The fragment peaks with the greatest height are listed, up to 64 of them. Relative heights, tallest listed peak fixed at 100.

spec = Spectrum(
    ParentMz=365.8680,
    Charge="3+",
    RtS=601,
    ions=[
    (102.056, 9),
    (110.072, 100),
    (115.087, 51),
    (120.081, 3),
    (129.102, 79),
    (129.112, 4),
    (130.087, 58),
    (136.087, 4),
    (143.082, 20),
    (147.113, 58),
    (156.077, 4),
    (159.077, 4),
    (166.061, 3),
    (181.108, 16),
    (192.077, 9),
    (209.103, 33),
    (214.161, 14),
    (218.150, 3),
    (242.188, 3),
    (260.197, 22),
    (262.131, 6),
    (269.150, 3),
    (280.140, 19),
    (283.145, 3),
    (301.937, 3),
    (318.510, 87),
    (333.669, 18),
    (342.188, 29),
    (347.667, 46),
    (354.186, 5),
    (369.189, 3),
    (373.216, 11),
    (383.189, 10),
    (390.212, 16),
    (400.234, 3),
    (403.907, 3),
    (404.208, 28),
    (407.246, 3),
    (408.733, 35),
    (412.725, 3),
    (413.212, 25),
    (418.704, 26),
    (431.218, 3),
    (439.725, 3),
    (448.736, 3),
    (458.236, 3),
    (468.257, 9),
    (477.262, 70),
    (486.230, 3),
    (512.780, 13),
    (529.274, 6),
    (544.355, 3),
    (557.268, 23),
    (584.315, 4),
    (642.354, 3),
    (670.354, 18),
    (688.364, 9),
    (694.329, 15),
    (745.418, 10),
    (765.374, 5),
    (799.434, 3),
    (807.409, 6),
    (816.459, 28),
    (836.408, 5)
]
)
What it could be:
#1 AAHAAREELK 0.99
Molecular formula: C46H78N16O15
Precursor mass error: -1.0 ppm
Share of listed intensity explained: 74%
Backbone bonds with an ion: 7 of 9
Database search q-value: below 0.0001
Observed mass: 1094.582 Da
Peak annotations: 110.072 H immonium; 318.510 y8(3+); 129.102 y1-18; 477.262 y8(2+); 147.113 y1; 130.087 y1-17; 115.087 a2; 408.733 y7(2+); 209.103 internal AH; 342.188 y9(3+); 816.459 y7; 404.208 b5-18; 418.704 b8(2+); 260.197 y2; 143.082 b2; 280.140 b3; 181.108 internal AH-28; 512.780 y9(2+); 373.216 y6(2+); 745.418 y6; 468.257 y8-18(2+); 102.056 E immonium; 262.131 b3-18; 354.186 b7(2+); 836.408 b8; 129.112 R immonium; 486.230 internal AREE; 799.434 y7-17; 242.188 y2-18

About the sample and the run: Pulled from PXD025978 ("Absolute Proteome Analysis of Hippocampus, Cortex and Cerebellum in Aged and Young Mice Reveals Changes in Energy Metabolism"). Material from Mus musculus was analysed. Sample conditions: strain: C57BL/10J; extract: SDS lysate, MED FASP LysC and trypsin digest. The protease here was trypsin. The instrument in this experiment was Q Exactive HF; ions were fragmented by HCD.